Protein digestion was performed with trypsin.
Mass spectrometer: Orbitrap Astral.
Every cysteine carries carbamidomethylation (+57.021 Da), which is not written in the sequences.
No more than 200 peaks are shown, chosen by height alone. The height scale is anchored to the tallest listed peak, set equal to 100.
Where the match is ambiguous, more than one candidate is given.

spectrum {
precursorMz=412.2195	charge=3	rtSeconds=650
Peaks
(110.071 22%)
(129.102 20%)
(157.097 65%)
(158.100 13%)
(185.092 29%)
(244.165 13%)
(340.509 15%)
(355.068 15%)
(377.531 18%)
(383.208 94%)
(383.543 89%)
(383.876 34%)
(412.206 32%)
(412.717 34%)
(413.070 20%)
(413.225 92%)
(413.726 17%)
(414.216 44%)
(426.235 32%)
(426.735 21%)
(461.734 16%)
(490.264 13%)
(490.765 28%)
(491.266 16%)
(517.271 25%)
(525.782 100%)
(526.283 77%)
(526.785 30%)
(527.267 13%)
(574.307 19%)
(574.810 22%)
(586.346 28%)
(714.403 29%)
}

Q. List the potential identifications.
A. SPAGAHQWRPK
Match confidence: firm
Close rivals: nothing close

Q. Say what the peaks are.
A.
110.071: H immonium
129.102: y1-H2O+
157.097: a2+
158.100: a2+ 13C
185.092: b2+
244.165: y2+
383.208: y10+++
383.543: y10+++ 13C
383.876: y10+++ 13C2
426.235: y6++
426.735: y6++ 13C
490.264: y8++
517.271: y9-NH3++
525.782: y9++
526.283: y9++ 13C
526.785: y9++ 13C2
574.307: y10++
574.810: y10++ 13C
586.346: y4+
714.403: y5+